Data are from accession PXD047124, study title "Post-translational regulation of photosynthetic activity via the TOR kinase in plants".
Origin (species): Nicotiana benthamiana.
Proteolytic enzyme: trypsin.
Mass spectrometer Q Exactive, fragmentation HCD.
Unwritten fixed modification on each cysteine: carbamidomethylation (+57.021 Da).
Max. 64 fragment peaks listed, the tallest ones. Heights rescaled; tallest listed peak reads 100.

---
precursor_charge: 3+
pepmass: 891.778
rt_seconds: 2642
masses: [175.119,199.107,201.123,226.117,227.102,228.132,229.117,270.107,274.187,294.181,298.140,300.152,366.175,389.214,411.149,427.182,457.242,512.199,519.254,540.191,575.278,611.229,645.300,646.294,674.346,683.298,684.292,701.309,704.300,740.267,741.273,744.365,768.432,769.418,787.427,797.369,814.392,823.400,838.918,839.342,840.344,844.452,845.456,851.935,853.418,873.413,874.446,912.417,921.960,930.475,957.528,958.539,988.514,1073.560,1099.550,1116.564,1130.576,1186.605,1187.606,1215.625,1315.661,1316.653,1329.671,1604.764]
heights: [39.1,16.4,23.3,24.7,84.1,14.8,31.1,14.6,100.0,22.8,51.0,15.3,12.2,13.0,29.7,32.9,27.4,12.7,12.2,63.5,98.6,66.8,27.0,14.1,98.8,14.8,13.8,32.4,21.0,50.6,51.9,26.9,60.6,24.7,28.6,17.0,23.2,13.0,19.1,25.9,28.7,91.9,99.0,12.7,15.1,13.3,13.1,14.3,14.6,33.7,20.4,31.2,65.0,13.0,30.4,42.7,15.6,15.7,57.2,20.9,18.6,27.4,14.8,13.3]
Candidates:
1. IDATANDIPQGTFNVQGYPTLYFK [very likely]
Formula: C123H181N29O38 | Matched intensity: 29% | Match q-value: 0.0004
Peak labels:
| m/z | ion |
|---|---|
| 294.18 | y2 |
| 457.24 | y3 |
| 768.43 | y6 |
| 988.51 | y8 |
| 1116.56 | y9 |
| 1215.63 | y10 |
| 1329.67 | y11 |
| 930.48 | y16 2+ |
| 1187.61 | y21 2+ |
| 229.12 | b2 |
| 300.15 | b3 |
| 701.31 | b7 |
| 814.39 | b8 |
| 1099.55 | y9-NH3 |
| 873.41 | y15-NH3 2+ |
| 921.96 | y16-NH3 2+ |
| 683.30 | b7-H2O |
| 684.29 | b7-NH3 |
| 797.37 | b8-NH3 |
| 201.12 | a2 |
| 645.30 | int(PQGTFN) |